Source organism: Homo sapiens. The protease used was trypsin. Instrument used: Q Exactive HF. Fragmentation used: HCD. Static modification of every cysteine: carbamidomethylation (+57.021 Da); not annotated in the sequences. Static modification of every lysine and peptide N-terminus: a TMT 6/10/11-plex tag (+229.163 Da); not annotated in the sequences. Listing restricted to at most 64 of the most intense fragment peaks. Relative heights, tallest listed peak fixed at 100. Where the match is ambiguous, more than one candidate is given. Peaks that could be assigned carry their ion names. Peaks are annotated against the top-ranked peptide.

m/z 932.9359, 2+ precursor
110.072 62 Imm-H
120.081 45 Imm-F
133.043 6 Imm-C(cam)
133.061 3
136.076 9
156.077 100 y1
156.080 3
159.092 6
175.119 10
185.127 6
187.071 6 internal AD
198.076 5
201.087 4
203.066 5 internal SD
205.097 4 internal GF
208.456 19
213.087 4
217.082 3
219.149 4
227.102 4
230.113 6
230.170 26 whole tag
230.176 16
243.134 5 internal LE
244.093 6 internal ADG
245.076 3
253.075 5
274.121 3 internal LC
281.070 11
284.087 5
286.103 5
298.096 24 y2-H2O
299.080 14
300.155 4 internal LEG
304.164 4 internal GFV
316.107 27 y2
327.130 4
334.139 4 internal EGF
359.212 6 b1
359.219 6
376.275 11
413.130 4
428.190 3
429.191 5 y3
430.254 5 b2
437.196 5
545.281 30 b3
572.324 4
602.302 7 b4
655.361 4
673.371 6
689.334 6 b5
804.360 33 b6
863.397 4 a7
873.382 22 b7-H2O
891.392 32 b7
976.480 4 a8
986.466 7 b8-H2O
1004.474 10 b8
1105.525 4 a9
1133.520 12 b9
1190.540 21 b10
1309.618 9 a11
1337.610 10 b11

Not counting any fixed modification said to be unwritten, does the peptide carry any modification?
None to report.

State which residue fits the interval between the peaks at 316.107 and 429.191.
That is a gap of 113.084, so it matches leucine or isoleucine (L/I) (residue mass 113.084).

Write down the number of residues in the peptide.
Its length is 15 residues.

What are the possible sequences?
EADGSDSLEGFVLCH
Certainty: almost certain, 99%